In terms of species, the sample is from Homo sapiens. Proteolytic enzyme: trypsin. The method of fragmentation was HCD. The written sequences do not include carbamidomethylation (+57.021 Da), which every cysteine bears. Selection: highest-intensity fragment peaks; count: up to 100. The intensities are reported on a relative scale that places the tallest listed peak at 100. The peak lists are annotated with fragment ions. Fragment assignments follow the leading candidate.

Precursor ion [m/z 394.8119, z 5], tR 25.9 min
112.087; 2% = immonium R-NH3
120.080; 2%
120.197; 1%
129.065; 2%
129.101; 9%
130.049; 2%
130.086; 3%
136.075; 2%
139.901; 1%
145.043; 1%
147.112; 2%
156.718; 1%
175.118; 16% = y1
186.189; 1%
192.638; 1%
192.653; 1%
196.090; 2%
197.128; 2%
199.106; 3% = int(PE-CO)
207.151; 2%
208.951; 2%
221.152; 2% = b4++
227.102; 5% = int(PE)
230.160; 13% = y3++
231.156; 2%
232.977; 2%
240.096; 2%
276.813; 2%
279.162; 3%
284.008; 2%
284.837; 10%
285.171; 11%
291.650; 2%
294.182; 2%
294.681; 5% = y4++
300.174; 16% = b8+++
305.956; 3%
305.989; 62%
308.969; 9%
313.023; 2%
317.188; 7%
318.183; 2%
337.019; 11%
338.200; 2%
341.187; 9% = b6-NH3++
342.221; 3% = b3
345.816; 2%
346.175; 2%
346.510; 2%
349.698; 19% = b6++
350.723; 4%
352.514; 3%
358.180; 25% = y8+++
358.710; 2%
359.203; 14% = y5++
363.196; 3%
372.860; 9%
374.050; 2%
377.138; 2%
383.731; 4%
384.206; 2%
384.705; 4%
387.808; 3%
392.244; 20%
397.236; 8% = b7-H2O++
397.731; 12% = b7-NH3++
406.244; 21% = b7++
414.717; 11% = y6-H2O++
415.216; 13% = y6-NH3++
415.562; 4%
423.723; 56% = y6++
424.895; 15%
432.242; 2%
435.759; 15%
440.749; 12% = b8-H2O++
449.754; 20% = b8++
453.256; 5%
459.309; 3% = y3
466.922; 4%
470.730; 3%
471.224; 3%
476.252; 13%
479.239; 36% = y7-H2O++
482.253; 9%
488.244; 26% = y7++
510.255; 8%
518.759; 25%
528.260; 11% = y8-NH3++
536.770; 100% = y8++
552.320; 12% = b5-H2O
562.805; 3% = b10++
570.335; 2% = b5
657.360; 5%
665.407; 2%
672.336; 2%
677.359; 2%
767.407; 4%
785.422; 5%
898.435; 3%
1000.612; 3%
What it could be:
1. RGKVEQLSPEEEEKRR (confident)
PTMs: none
Formula: C81H140N28O29
Monoisotopic mass: 1969.0341 Da
Precursor error: -5.6 ppm
Share of listed intensity explained: 56%
From protein: Protein c-Fos (FOS, P01100)
Protein's organism: Homo sapiens
Observed mass: 1969.023 Da